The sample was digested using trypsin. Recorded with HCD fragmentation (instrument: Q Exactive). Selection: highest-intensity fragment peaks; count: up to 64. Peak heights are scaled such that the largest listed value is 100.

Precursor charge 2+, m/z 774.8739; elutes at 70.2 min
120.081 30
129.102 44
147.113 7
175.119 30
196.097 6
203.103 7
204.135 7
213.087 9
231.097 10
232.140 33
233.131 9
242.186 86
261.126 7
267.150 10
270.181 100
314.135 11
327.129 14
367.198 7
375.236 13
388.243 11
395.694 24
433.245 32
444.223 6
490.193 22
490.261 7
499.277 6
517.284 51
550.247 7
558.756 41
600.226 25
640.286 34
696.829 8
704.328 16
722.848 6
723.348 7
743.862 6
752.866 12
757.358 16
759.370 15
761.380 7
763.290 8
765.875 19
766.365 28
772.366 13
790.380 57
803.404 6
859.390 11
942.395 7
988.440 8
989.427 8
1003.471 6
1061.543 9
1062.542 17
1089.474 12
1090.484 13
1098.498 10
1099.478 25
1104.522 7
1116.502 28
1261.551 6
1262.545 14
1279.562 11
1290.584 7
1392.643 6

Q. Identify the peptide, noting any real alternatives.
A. [Carbamidomethyl]-VLYPNDGTDEGRR, 0.85

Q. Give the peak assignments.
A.
  129.102 a1
  175.119 y1
  242.186 a2
  270.181 b2
  327.129 int PND
  388.243 y3
  395.694 y7²⁺
  433.245 b3
  490.193 int YPND
  499.277 y4-H2O
  517.284 y4
  550.247 y10-NH3²⁺
  558.756 y10²⁺
  600.226 int PNDGTD
  640.286 y11²⁺
  696.829 y12²⁺
  759.370 b6
  765.875 precursor-H2O²⁺
  766.365 precursor-NH3²⁺
  772.366 y7-H2O
  790.380 y7
  1098.498 y10-H2O
  1099.478 y10-NH3
  1116.502 y10
  1261.551 y11-H2O
  1262.545 y11-NH3
  1279.562 y11
  1392.643 y12

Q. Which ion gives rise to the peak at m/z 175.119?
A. m/z 175.119, ion y1, the last residue (R), charge 1+.

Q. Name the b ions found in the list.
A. b2, b3 and b6.